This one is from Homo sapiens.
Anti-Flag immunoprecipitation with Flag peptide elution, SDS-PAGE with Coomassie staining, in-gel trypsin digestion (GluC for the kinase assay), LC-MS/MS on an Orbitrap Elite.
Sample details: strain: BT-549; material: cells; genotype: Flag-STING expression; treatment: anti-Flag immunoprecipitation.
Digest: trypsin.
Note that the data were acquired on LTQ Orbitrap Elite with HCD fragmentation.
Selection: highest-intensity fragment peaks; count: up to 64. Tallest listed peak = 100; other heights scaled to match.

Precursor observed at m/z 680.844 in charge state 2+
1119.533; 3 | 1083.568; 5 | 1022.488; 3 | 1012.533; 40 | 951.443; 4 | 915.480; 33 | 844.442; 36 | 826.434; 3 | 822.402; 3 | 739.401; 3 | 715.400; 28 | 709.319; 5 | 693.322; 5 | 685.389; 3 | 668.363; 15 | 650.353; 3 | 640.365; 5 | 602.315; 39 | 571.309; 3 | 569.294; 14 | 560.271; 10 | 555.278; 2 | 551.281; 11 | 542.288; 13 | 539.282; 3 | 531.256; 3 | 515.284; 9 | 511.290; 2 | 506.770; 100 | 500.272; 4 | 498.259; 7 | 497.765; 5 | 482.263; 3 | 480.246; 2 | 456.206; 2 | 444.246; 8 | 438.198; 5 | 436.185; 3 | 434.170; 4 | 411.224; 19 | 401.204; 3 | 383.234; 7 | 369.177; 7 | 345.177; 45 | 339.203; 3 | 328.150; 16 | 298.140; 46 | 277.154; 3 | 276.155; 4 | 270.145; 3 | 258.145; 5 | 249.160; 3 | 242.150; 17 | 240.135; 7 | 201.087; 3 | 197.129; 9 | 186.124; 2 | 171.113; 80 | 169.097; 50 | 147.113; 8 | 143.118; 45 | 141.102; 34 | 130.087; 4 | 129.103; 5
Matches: not identified